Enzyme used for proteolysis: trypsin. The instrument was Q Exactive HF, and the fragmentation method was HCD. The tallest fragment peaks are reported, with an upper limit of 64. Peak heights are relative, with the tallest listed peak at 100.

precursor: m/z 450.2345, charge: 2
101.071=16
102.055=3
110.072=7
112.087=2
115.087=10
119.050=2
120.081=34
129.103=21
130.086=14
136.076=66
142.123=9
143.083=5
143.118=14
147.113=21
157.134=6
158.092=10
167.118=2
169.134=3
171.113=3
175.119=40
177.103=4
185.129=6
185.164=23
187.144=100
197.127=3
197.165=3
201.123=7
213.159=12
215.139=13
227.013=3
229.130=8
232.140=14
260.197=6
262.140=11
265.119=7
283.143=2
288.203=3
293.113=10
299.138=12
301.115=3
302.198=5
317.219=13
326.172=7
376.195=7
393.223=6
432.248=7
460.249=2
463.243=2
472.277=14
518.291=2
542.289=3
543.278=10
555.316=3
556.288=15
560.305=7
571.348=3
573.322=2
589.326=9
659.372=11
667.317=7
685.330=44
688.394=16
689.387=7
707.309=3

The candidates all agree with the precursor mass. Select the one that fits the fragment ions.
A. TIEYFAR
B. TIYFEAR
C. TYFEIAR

The answer is TIEYFAR, option A. Matched b and y ions stand at 5 for A, 3 for B and 2 for C.

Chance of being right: 95%
Fragment annotation: 102.055 -> E immonium; 112.087 -> R-NH3 immonium; 120.081 -> F immonium; 136.076 -> Y immonium; 158.092 -> y1-NH3; 175.119 -> y1; 187.144 -> a2; 197.127 -> b2-H2O; 215.139 -> b2; 229.130 -> y2-NH3; 265.119 -> int EY-CO; 293.113 -> int EY; 326.172 -> b3-H2O; 376.195 -> y3-NH3; 393.223 -> y3; 556.288 -> y4; 667.317 -> y5-H2O; 685.330 -> y5